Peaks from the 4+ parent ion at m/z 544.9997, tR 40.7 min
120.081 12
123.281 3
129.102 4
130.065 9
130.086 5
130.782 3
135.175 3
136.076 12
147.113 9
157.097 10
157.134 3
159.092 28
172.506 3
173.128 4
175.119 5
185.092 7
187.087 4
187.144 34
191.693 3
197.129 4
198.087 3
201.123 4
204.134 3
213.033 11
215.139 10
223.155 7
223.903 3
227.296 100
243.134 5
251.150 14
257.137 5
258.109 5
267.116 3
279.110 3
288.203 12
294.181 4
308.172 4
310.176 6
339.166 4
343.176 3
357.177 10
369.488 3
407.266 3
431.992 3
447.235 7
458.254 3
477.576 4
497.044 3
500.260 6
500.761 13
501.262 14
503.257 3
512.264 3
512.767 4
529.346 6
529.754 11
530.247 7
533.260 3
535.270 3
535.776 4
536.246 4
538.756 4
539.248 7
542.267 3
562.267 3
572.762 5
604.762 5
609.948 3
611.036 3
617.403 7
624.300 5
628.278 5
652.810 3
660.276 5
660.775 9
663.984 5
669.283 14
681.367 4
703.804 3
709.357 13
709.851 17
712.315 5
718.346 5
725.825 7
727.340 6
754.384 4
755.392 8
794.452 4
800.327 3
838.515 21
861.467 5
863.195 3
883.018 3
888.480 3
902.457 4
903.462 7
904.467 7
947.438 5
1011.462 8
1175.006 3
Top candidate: QEVPSWLENM(+15.99)AYEHHYK [almost certain, 99%]
Calculated monoisotopic mass: 2175.9684 Da
Matched intensity: 20%
Observed mass: 2175.970 Da
Stretches of unproven order: Q1-E2, P4-W6, N9-M10, A11-H14
Fragment ions:
immonium W 159.092
y10++ 669.283
immonium Y 136.076
b3 357.177
y1 147.113
y10-NH3++ 660.775
y11++ 725.825
y3 447.235
y2 310.176
b6 727.340
y10-H2O++ 660.276
y9++ 604.762
b2 258.109
y9-CH4SO++ 572.762
y7 947.438
y1-NH3 130.086
y1-H2O 129.102
b3-H2O 339.166

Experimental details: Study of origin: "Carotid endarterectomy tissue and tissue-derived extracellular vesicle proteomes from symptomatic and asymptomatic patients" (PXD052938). This one is from Homo sapiens. Enzyme used for proteolysis: trypsin. The instrument in this experiment was Orbitrap Exploris 480; ions were fragmented by HCD.